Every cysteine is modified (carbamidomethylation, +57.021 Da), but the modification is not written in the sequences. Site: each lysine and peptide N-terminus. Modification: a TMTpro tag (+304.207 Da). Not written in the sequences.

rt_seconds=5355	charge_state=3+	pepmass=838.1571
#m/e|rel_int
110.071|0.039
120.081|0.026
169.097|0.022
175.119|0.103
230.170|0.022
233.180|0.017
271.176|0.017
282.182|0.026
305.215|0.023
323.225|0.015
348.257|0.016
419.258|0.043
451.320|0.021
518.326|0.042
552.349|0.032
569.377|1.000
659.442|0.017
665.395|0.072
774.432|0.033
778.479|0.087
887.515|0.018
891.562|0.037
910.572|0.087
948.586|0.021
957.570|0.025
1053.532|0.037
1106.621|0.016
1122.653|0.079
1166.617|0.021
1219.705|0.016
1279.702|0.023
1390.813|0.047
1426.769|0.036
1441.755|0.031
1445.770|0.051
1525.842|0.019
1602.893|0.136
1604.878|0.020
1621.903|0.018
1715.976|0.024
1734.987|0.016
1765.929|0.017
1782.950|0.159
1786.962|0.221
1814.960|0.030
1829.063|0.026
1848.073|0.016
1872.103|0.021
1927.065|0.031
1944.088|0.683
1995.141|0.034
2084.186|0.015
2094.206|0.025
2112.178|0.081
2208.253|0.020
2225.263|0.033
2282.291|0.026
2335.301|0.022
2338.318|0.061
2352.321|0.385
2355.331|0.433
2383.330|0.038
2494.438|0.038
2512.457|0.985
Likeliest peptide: NVFIIGATNRPDIIDPAILR (near certain, 99%)
Molecular formula: C108[13C]7H191N29[15N]2O31
Calculated mass: 2511.4498 Da
Precursor mass error: -0.1 ppm
Share of listed intensity explained: 68%
Bonds covered: 14 of 19
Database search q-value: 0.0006
From protein: Transitional endoplasmic reticulum ATPase (Vcp, P46462)
Position in protein: 616-635
Neutral mass: 2511.449 Da
Stretches of unproven order: A7-R10, P11-D12, P16-A17
Fragment annotation:
* 175.119 = y1
* 569.377 = y5
* 910.572 = y8
* 1122.653 = y10
* 1621.903 = y15
* 1734.987 = y16
* 1848.073 = y17
* 1995.141 = y18
* 2094.206 = y19
* 419.258 = b1
* 518.326 = b2
* 665.395 = b3
* 778.479 = b4
* 891.562 = b5
* 948.586 = b6
* 1390.813 = b10
* 1602.893 = b12
* 1715.976 = b13
* 1829.063 = b14
* 1944.088 = b15
* 2112.178 = b17
* 2225.263 = b18
* 271.176 = y2-NH3
* 552.349 = y5-NH3
* 774.432 = y14-NH3(2+)
* 1604.878 = y15-NH3
* 1927.065 = b15-NH3
* 2208.253 = b18-NH3
* 2084.186 = a17
* 2512.457 = p
* 169.097 = int PA
* 282.182 = int PAI
* 120.081 = immonium F
* 305.215 = tag ion

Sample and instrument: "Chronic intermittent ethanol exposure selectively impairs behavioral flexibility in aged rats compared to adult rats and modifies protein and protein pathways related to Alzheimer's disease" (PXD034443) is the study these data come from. organism=Rattus norvegicus. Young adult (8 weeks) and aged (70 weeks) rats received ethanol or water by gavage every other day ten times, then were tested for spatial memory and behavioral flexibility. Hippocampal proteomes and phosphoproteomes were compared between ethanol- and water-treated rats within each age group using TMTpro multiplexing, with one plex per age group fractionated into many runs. Recorded for this sample: material: hippocampus; time: aged (70 weeks old at start); tmt mix: ethanol gavage and water gavage rats; fraction: 13. The sample was digested using trypsin. Mass spectrometer used: Q Exactive HF.